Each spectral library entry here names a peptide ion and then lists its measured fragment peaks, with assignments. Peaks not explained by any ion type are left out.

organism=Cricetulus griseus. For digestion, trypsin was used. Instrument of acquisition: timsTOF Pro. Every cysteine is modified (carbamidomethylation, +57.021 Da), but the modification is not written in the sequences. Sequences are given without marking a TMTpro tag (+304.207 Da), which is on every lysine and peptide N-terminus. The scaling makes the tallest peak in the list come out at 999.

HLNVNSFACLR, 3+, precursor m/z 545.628
mz[110.072] = 999 <imm(H)>
mz[120.082] = 744 <imm(F)>
mz[442.273] = 463 <b1>
mz[519.267] = 204 <y4>
mz[867.418] = 194 <y7>
mz[753.378] = 164 <y6>
mz[414.278] = 148 <a1>
mz[666.338] = 111 <y5>
mz[555.354] = 108 <b2>
mz[305.214] = 96 <intact tag>
mz[966.473] = 74 <y8>
mz[175.117] = 69 <y1>
mz[850.398] = 55 <y7-NH3>
mz[431.203] = 55 <y3-NH3>
mz[271.178] = 44 <y2-NH3>
mz[335.198] = 39 <b3^2>
mz[669.398] = 36 <b3>
mz[501.257] = 27 <y4-H2O>
Confidence: near certain, 99%